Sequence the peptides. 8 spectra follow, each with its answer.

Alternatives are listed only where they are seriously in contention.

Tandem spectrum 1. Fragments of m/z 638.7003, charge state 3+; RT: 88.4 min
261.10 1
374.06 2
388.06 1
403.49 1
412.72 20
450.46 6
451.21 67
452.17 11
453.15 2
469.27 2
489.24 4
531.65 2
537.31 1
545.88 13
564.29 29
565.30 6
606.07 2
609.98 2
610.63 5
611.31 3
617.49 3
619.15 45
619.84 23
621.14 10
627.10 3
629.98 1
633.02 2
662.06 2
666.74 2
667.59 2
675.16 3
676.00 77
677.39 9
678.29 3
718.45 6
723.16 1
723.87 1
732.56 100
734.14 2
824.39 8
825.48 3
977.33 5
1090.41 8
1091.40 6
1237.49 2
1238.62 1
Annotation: 451.21 is y1 +K[TMTpro]; 564.29 is y2 +I; 677.39 is y3 +L; 824.39 is y4 +M[Oxidation]; 412.72 is y4^2+; 469.27 is y5^2+ +I; 977.33 is b6; 489.24 is b6^2+; 1090.41 is b7 +I; 545.88 is b7^2+; 1237.49 is b8 +M[Oxidation]; 619.15 is b8^2+; 676.00 is b9^2+ +L; 732.56 is b10^2+ +I; 666.74 is b9-18^2+; 452.17 is y1 isotope; 565.30 is y2 isotope; 678.29 is y3 isotope; 825.48 is y4 isotope; 1091.40 is b7 isotope; 1238.62 is b8 isotope
Call: [TMTpro]-NTLDNDIM[Oxidation]LIK[TMTpro]
Estimated confidence: 99%
Theoretical neutral mass: 1913.0789 Da; Error: +0.1 ppm; Backbone bonds with an ion: 5 of 10; Protein's organism: Sus scrofa

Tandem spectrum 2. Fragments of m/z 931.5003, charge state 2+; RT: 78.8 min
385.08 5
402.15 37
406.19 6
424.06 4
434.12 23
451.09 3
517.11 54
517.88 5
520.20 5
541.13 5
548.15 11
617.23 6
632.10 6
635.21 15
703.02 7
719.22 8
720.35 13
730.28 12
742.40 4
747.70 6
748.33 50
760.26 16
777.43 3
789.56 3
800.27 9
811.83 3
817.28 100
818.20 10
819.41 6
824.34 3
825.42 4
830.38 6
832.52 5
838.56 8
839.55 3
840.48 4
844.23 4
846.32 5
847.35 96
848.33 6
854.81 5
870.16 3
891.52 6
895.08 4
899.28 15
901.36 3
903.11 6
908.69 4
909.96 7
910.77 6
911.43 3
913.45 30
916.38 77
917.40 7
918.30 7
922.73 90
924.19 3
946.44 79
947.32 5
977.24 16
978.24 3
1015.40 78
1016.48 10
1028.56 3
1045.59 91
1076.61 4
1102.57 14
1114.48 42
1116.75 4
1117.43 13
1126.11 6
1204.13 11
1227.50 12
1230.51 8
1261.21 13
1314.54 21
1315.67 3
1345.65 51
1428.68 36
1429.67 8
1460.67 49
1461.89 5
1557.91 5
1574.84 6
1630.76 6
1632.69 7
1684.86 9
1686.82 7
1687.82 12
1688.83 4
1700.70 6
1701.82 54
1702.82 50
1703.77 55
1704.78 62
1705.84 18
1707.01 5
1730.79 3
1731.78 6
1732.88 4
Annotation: 402.15 is y3 +NLR; 517.11 is y4 +D; 632.10 is y5 +D; 760.26 is y7 +GA; 817.28 is y8 +G; 916.38 is y9 +V; 1015.40 is y10 +V; 1114.48 is y11 +V; 1227.50 is y12 +L; 1314.54 is y13 +S; 1428.68 is y14 +N; 434.12 is b1 +[TMTpro]-E; 548.15 is b2 +N; 635.21 is b3 +S; 748.33 is b4 +L; 847.35 is b5 +V; 946.44 is b6 +V; 1045.59 is b7 +V; 1102.57 is b8 +G; 1230.51 is b10 +GA; 1345.65 is b11 +D; 1460.67 is b12 +D; 1574.84 is b13 +N; 1687.82 is b14 +L; 385.08 is y3-17; 800.27 is y8-17; 899.28 is y9-17; 617.23 is b3-18; 730.28 is b4-18; 830.38 is b5-17; 1028.56 is b7-17; 406.19 is a1; 520.20 is a2; 720.35 is a4; 922.73 is parent-18^2+; 818.20 is y8 isotope; 848.33 is b5 isotope; 917.40 is y9 isotope; 947.32 is b6 isotope; 1016.48 is y10 isotope; 1315.67 is y13 isotope; 1429.67 is y14 isotope; 1688.83 is b14 isotope
Call: [TMTpro]-ENSLVVVGGADDNLR
Estimated confidence: 99%
Theoretical neutral mass: 1860.9866 Da; Error: -0.3 ppm; Backbone bonds with an ion: 13 of 14; Protein's organism: Homo sapiens

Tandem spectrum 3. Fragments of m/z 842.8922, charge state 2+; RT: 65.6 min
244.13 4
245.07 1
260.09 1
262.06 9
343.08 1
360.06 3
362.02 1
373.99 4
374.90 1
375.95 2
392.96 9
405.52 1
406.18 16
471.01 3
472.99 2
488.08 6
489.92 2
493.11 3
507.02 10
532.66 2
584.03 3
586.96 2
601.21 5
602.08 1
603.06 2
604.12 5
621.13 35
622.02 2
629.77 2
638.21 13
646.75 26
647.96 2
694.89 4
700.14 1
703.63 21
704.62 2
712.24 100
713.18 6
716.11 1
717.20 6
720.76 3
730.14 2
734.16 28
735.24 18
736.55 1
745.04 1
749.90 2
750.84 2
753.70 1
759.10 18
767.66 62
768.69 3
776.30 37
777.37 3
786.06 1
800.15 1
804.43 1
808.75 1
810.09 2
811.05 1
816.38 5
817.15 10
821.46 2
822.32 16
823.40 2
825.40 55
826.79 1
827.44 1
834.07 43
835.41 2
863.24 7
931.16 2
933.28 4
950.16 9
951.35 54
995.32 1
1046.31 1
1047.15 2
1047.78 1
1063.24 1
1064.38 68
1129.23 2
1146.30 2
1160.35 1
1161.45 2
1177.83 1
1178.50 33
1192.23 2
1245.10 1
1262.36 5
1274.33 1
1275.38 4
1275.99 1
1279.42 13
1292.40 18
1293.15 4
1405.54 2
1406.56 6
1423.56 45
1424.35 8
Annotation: 262.06 is y2 +QD; 392.96 is y3 +M; 507.02 is y4 +N; 621.13 is y5 +N; 734.16 is y6 +L; 863.24 is y7 +E; 950.16 is y8 +S; 1064.38 is y9 +N; 1279.42 is y11 +SQ; 406.18 is b1 +[TMTpro]-T; 493.11 is b2 +S; 735.24 is b4 +QN; 822.32 is b5 +S; 951.35 is b6 +E; 1178.50 is b8 +LN; 1292.40 is b9 +N; 1423.56 is b10 +M; 375.95 is y3-17; 1262.36 is y11-17; 1161.45 is b8-17; 1406.56 is b10-17; 834.07 is parent-18^2+; 622.02 is y5 isotope; 823.40 is b5 isotope
Call: [TMTpro]-TSQNSELNNMQD
Estimated confidence: 99%
Theoretical neutral mass: 1683.7695 Da; Error: +0.2 ppm; Backbone bonds with an ion: 10 of 11; Protein's organism: Homo sapiens

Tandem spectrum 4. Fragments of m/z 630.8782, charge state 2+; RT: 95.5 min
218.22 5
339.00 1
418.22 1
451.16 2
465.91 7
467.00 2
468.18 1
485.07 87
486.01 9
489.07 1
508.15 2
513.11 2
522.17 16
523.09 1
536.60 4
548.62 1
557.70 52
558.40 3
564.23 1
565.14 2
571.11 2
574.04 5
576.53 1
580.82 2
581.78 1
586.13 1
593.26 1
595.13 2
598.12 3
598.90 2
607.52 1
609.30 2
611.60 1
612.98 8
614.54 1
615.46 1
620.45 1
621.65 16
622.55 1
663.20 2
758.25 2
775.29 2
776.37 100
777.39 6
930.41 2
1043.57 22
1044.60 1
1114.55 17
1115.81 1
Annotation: 218.22 is y2 +AQ; 485.07 is y5 +PGL; 598.12 is y6 +L; 663.20 is b4; 776.37 is b5 +L; 1043.57 is b8 +PGL; 1114.55 is b9 +A; 558.40 is b3-18; 758.25 is b5-18; 621.65 is parent-18^2+; 486.01 is y5 isotope; 777.39 is b5 isotope; 1044.60 is b8 isotope
Call: [TMTpro]-LASSLPGLAQ
Estimated confidence: 99%
Theoretical neutral mass: 1259.7410 Da; Error: +0.7 ppm; Backbone bonds with an ion: 4 of 9; Protein's organism: Homo sapiens

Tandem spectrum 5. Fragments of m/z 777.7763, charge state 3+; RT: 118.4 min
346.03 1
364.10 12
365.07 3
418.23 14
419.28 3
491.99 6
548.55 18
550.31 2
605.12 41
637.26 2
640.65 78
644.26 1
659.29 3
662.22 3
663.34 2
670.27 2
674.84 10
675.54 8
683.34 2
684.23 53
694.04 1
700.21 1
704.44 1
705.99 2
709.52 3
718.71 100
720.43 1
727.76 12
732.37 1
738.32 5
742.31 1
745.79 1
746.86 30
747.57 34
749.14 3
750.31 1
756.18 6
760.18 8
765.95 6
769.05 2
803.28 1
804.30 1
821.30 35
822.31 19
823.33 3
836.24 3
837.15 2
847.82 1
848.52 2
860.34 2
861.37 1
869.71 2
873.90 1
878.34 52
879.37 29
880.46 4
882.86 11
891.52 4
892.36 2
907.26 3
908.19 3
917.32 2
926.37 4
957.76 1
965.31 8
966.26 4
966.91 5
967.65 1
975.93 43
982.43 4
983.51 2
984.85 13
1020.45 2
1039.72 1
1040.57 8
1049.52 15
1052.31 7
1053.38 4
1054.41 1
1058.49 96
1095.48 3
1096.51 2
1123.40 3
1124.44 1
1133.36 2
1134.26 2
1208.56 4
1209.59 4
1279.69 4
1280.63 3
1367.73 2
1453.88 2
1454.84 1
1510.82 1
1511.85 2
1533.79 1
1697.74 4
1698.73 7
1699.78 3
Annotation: 364.10 is y3 +FPT; 550.31 is y5 +SV; 821.30 is y8 +PSS; 878.34 is y9 +G; 965.31 is y10 +S; 1052.31 is y11 +S; 1123.40 is y12 +A; 418.23 is b1 +[TMTpro]-L; 659.29 is b4 +PGS; 982.43 is b7 +PLI; 548.55 is b8^2+ +L; 605.12 is b9^2+ +I; 1279.69 is b10 +A; 640.65 is b10^2+; 684.23 is b11^2+ +S; 727.76 is b12^2+ +S; 1510.82 is b13 +G; 891.52 is b16^2+ +PSS; 984.85 is b18^2+ +SV; 1058.49 is b19^2+ +F; 738.32 is b5-18; 674.84 is b11-18^2+; 718.71 is b12-18^2+; 746.86 is b13-18^2+; 882.86 is b16-18^2+ or b16-17^2+; 1049.52 is b19-18^2+ or b19-17^2+; 365.07 is y3 isotope; 419.28 is b1 isotope; 822.31 is y8 isotope; 879.37 is y9 isotope; 966.26 is y10 isotope; 983.51 is b7 isotope; 1053.38 is y11 isotope; 1124.44 is y12 isotope; 1280.63 is b10 isotope
Call: [TMTpro]-LPGSPLILIASSGPSSSVFPT
Estimated confidence: 90%
Theoretical neutral mass: 2330.3058 Da; Error: +0.5 ppm; Backbone bonds with an ion: 12 of 20; Protein's organism: Homo sapiens

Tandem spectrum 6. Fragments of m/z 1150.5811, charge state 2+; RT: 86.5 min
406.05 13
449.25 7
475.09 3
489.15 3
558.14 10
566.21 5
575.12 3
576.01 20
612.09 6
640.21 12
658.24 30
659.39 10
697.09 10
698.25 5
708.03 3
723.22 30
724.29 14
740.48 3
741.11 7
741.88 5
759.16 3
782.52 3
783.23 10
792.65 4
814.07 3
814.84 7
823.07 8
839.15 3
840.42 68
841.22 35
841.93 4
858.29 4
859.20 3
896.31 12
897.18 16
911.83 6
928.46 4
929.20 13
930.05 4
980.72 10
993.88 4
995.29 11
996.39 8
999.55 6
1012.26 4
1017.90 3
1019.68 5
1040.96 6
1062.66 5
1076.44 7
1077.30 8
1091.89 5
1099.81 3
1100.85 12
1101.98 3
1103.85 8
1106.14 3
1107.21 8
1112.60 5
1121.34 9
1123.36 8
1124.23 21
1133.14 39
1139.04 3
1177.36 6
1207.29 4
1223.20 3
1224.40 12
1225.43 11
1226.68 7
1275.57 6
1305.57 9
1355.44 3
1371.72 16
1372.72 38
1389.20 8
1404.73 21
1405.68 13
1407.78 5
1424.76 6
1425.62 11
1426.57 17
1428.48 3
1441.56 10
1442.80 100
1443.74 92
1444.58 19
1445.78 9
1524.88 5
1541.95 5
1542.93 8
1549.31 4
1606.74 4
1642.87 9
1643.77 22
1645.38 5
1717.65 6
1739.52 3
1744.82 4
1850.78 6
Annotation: 566.21 is y2 +DK[TMTpro]; 782.52 is y4 +SE; 896.31 is y5 +N; 995.29 is y6 +V; 1123.36 is y7 +Q; 1224.40 is y8 +T; 1371.72 is y9 +F; 1442.80 is y10 +A; 1642.87 is y12 +TV; 406.05 is b1 +[TMTpro]-T; 658.24 is b3 +C[Trioxidation]T; 759.16 is b4 +T; 858.29 is b5 +V; 929.20 is b6 +A; 1076.44 is b7 +F; 1177.36 is b8 +T; 1305.57 is b9 +Q; 1404.73 is b10 +V; 1424.76 is y10-18; 1425.62 is y10-17; 640.21 is b3-18; 741.11 is b4-18; 840.42 is b5-18; 1717.65 is b13-17; 659.39 is b3 isotope; 859.20 is b5 isotope; 930.05 is b6 isotope; 996.39 is y6 isotope; 1405.68 is b10 isotope; 1443.74 is y10 isotope
Call: [TMTpro]-TC[Trioxidation]TTVAFTQVNSEDK[TMTpro]
Estimated confidence: 85%
Other contenders: something else (confidence 15%)
Theoretical neutral mass: 2299.1499 Da; Error: -1.0 ppm; Backbone bonds with an ion: 11 of 14; Protein's organism: Homo sapiens

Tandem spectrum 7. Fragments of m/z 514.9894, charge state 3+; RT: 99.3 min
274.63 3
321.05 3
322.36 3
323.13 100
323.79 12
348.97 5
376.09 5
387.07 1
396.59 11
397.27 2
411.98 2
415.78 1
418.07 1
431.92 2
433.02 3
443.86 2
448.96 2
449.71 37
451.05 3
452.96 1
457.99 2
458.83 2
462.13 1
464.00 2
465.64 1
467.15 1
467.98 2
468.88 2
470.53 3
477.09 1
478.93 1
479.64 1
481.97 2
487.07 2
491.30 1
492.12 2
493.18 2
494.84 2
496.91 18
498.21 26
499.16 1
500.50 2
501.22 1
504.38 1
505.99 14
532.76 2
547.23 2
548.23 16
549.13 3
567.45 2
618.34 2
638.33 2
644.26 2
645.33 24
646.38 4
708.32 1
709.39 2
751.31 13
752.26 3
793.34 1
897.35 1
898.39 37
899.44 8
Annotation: 451.05 is y1 +K[TMTpro]; 548.23 is y2 +P; 274.63 is y2^2+; 645.33 is y3 +P; 323.13 is y3^2+; 396.59 is y4^2+ +F; 751.31 is b4; 376.09 is b4^2+; 898.39 is b5 +F; 449.71 is b5^2+; 498.21 is b6^2+ +P; 549.13 is y2 isotope; 646.38 is y3 isotope; 752.26 is b4 isotope; 899.44 is b5 isotope
Call: [TMTpro]-SVFIFPPK[TMTpro]
Estimated confidence: 95%
Theoretical neutral mass: 1541.9467 Da; Error: -0.2 ppm; Backbone bonds with an ion: 4 of 7

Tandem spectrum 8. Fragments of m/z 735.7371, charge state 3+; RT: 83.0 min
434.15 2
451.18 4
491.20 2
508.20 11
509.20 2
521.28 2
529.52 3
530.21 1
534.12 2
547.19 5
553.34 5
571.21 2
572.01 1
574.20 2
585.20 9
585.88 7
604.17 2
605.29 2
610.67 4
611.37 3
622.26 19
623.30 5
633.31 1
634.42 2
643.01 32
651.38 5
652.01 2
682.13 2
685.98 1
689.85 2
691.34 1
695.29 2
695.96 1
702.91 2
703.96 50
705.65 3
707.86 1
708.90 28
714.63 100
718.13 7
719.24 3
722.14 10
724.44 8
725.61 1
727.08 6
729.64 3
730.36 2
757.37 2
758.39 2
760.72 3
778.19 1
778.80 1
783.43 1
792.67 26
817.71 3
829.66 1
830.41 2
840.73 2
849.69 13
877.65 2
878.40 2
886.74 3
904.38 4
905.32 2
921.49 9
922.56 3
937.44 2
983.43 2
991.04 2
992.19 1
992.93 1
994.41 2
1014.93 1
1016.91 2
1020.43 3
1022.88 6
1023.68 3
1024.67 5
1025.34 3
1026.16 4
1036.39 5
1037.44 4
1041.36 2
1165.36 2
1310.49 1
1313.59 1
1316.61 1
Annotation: 451.18 is y1 +K[TMTpro]; 508.20 is y2 +G; 622.26 is y3 +N; 921.49 is y5 +WL; 1036.39 is y6 +D; 651.38 is y8^2+ +HQ; 547.19 is b2 +[TMTpro]-EL; 757.37 is b4 +PI; 585.20 is b7^2+ +M[Oxidation]HQ; 643.01 is b8^2+ +D; 792.67 is b10^2+ +WL; 849.69 is b11^2+ +N; 509.20 is y2 isotope; 623.30 is y3 isotope; 922.56 is y5 isotope
Call: [TMTpro]-ELPIM[Oxidation]HQDWLNGK[TMTpro]
Estimated confidence: 99%
Theoretical neutral mass: 2204.1909 Da; Error: -0.6 ppm; Backbone bonds with an ion: 8 of 12

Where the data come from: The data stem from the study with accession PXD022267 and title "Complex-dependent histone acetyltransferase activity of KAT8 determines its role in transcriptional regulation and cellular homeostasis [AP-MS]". The sample material stems from Homo sapiens. Conditions of this sample: strain: THP-1; material: cells, anti-FLAG immunoprecipitate; treatment: anti-FLAG pull-down; mixed bait: parental, FLAG-KANSL2, FLAG-KANSL3, FLAG-KAT8. The enzyme used for digestion was trypsin. MS2 spectra: CID, acquired on Orbitrap Fusion Lumos. Fragment masses are of low resolution, good to about 0.5 m/z.